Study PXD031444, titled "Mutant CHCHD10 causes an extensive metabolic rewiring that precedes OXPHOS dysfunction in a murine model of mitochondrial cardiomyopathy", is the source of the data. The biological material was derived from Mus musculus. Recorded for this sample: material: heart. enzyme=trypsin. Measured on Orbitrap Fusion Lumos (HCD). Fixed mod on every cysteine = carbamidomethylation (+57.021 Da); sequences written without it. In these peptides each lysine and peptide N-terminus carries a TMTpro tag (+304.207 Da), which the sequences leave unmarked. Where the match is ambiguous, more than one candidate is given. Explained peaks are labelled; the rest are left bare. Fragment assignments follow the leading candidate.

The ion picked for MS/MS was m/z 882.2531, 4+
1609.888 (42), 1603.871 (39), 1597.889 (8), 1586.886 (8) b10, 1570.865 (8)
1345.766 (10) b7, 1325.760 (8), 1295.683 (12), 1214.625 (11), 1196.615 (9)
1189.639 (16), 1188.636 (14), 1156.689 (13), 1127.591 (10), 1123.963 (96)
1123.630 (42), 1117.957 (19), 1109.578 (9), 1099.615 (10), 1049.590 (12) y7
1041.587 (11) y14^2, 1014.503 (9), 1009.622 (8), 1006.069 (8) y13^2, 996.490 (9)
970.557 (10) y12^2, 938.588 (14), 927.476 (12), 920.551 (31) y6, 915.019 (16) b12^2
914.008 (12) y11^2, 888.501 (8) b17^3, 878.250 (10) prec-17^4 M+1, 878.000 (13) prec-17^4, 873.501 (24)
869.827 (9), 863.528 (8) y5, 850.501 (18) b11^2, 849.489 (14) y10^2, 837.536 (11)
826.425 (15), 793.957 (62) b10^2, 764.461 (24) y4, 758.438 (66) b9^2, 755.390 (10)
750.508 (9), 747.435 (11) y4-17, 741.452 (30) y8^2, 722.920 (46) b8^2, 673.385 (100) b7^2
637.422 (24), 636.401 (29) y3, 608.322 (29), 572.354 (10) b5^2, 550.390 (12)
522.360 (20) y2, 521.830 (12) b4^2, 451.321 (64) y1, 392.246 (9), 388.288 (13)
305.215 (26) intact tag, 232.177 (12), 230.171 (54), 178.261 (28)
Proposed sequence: GKFTTSDVAAIETDKEGVQNAK
Probability: 99%
Competing matches: n/a
Molecular formula: C130[13C]28H261N31[15N]8O49
Calculated mass: 3524.9833 Da
Species: Mus musculus
Order taken from the database: G1-T4, S6-D7, T13-D14
Apparently also in the isolation window: STDFATSLSVK, 2+, precursor 882.51. Ions: y2 (550.390) | b3 (608.322) | y3 (637.422) | y4 (750.508) | b4 (755.390) | b5 (826.425) | y5 (837.536) | b6 (927.476) | y6 (938.588) | y7 (1009.622) | b7 (1014.503) | b8 (1127.591) | y8 (1156.689) | b9 (1214.625)